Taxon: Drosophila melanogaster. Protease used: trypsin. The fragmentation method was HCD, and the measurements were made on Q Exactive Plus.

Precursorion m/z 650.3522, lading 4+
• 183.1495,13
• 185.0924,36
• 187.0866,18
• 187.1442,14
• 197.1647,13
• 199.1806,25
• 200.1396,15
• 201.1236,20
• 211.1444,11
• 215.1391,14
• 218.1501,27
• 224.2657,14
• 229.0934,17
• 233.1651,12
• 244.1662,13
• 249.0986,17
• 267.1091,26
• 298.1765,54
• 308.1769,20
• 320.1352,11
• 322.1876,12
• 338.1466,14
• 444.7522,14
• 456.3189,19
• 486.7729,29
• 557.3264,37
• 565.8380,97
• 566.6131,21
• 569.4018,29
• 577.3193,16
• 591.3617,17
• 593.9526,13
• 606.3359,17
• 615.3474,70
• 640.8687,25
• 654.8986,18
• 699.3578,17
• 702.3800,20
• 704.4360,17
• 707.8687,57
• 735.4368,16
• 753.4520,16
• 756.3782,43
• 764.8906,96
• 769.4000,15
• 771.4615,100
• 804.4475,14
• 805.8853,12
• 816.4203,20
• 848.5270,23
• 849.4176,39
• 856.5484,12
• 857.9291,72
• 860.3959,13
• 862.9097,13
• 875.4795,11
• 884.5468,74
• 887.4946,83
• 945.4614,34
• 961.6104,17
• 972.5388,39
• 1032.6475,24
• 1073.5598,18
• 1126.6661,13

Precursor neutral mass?
Taking the proton mass 1.00728 off the m/z and then multiplying by 4 gives 2597.380 Da.

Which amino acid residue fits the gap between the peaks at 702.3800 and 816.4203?
The observed gap, 114.0403, agrees with the residue mass of asparagine (N), 114.0429.

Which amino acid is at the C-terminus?
Lysine (K)

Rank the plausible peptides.
- KILTISDLWNNNLKENSPSNVAK: almost certain, 99%

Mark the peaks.
218.15 [y2 +AK], 615.35 [y6], 308.18 [y6^2+], 702.38 [y7 +S], 816.42 [y8 +N], 945.46 [y9 +E], 1073.56 [y10 +K], 707.87 [y13^2+ +NNL], 764.89 [y14^2+ +N], 857.93 [y15^2+ +W], 456.32 [b4], 569.40 [b5 +I], 771.46 [b7 +SD], 884.55 [b8 +L], 200.14 [y2-H2O], 201.12 [y2-NH3], 699.36 [y13-NH3^2+], 756.38 [y14-NH3^2+], 849.42 [y15-NH3^2+], 753.45 [b7-H2O], 856.55 [a8], 185.09 [int(SP)], 187.14 [int(LT-CO)], 215.14 [int(LT)], 229.09 [int(NN)]

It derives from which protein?
Eukaryotic translation initiation factor 4G1, isoform B (eIF4G1, A8DZ29), residues 1674 to 1696.

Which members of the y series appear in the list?
y2, y6, y7, y8, y9, y10, y13, y14 and y15.

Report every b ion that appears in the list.
b4, b5, b7 and b8.